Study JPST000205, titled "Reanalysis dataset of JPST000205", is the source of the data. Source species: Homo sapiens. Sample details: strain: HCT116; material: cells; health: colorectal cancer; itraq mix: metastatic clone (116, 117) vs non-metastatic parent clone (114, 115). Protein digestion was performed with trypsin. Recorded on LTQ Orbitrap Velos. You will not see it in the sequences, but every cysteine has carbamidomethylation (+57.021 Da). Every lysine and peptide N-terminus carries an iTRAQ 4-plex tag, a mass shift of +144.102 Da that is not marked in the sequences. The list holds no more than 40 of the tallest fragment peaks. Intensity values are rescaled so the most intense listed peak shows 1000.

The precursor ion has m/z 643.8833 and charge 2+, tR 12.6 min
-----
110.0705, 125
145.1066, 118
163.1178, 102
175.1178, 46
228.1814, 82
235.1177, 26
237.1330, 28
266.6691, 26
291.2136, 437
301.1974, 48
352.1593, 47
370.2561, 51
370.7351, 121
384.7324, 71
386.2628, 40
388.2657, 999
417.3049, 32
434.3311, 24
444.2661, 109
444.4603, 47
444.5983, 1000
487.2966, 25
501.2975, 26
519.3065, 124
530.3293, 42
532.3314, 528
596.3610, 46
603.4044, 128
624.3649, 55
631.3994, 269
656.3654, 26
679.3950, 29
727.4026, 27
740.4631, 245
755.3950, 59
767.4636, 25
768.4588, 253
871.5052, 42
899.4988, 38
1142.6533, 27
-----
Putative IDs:
1. KDVHMPK, firm
Mods: only the fixed ones; Theoretical neutral mass: 1285.7542 Da; Precursor mass error: -1.7 ppm; Share of listed intensity explained: 62%; Cleavages seen: 6 of 6; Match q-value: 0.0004
Annotated peaks: imm(H) at 110.0705, int VH at 237.1330, y1 at 291.2136, int DVH at 352.1593, y2-H2O at 370.2561, b4²⁺ at 384.7324, y2 at 388.2657, b1 at 417.3049, y3-H2O at 501.2975, y3 at 519.3065, b2 at 532.3314, a3 at 603.4044, b3 at 631.3994, y4 at 656.3654, a4 at 740.4631, b4 at 768.4588, a5 at 871.5052, b5 at 899.4988